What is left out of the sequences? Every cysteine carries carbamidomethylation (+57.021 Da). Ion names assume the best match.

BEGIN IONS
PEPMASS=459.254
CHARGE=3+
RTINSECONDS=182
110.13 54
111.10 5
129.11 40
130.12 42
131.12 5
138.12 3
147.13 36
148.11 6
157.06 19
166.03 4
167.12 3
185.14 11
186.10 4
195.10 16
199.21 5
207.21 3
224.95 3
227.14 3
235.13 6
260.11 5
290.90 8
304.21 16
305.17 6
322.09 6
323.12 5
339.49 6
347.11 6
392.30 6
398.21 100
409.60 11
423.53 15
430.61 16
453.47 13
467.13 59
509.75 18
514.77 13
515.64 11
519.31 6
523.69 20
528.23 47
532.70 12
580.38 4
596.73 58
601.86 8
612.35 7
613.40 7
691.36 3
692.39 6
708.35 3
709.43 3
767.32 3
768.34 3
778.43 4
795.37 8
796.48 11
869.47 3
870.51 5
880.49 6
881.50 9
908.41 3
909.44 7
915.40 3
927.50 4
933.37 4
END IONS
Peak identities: y1 +K at 147.13; y2 +L at 260.11; y6 at 612.35; y8 +TR at 869.47; y8^3 at 290.90; y10^2 +GQ at 528.23; y11^2 +H at 596.73; y11^3 at 398.21; y12^3 +P at 430.61; b2 +SP at 185.14; b3 +H at 322.09; y1-H2O at 129.11; b3-H2O at 304.21; a2 at 157.06; p-H2O^3 at 453.47; imm(H) at 110.13
Call: SPHGQTRPPASLK
ID confidence: secure
PTMs: none
Chemical formula: C59H98N20O18
Calculated monoisotopic mass: 1374.7368 Da
Matched intensity: 52%
Neutral mass: 1374.740 Da

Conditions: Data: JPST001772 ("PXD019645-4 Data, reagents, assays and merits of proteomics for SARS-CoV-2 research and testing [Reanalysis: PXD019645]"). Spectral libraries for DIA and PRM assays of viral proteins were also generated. Digestion was done with trypsin. Mass spectrometer: Orbitrap Fusion Lumos. Fragments were measured at unit resolution, so match them within 0.5 m/z.